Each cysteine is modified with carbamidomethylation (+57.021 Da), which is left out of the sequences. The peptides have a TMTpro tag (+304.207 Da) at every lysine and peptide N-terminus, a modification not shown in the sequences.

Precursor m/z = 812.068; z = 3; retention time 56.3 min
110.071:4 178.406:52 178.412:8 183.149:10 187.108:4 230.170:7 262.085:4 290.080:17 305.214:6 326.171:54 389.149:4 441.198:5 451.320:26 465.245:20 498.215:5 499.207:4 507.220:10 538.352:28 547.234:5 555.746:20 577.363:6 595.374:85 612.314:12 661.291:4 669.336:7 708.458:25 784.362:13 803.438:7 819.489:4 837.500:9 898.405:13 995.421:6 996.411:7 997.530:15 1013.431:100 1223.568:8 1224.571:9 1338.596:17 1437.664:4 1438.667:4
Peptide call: CFGDNDPIDVCEIGSK (firm)
Elemental formula: C91[13C]14H166N22[15N]4O35S2 | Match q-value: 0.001 | Taxon: Homo sapiens | Observed mass: 2433.182 Da | Peptide ends: one end was not made by the enzyme | Order not shown by the fragments: P7-I8
Ions assigned: 262.085 internal CE-CO, 290.080 internal CE, 305.214 whole tag, 326.171 internal DPI, 389.149 internal VCE, 441.198 internal DPID, 451.320 y1, 465.245 b1, 538.352 y2, 577.363 y3-H2O, 595.374 y3, 612.314 b2, 669.336 b3, 708.458 y4, 784.362 b4, 819.489 y5-H2O, 837.500 y5, 898.405 b5, 995.421 b6-H2O, 996.411 b6-NH3, 997.530 y6, 1013.431 b6, 1223.568 b8, 1224.571 b8+i, 1338.596 b9, 1437.664 b10, 1438.667 b10+i

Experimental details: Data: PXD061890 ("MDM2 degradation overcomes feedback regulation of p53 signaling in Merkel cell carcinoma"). Taxon: Homo sapiens. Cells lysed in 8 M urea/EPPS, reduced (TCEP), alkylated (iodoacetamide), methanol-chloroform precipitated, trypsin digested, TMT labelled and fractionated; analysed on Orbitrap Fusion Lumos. The digest was prepared with trypsin. Acquired on Orbitrap Fusion Lumos with HCD.